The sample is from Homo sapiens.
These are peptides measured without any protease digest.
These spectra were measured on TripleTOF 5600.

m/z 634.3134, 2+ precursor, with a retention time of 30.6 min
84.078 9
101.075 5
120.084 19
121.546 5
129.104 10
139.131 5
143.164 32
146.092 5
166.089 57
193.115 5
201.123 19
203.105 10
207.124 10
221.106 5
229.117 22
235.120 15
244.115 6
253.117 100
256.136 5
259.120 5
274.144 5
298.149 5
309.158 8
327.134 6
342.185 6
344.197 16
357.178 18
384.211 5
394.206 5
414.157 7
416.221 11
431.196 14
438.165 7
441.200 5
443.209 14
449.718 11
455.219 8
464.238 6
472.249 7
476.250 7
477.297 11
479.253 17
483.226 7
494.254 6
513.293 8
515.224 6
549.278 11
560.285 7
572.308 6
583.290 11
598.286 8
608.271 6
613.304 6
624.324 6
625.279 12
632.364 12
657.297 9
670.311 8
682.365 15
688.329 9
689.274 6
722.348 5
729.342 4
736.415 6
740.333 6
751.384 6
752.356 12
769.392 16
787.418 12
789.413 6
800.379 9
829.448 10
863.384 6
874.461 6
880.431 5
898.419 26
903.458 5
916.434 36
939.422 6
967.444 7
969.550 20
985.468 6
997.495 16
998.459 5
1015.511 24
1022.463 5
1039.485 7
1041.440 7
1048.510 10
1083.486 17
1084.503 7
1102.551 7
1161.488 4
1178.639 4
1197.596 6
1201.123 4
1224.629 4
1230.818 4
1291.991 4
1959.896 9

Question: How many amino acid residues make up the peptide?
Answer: It has 11 residues.

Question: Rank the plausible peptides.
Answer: VEQKSQESVSF - 99%

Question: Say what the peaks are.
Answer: y1 = 166.089; a2 = 201.123; b2 = 229.117; y2 = 253.117; int QKS = 344.197; b3 = 357.178; b8-18^2+ = 449.718; b5 = 572.308; b6-18 = 682.365; b8-18 = 898.419; b8 = 916.434; b9-18 = 997.495; b9-17 = 998.459; b9 = 1015.511; y9-17 = 1022.463; y9 = 1039.485; b10 = 1102.551

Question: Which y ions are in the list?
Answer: y1, y2 and y9.

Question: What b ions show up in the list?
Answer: b2, b3, b5, b8, b9 and b10.

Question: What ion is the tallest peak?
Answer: That peak, m/z 253.117, is y2: the last 2 residues (SF), charge 1+.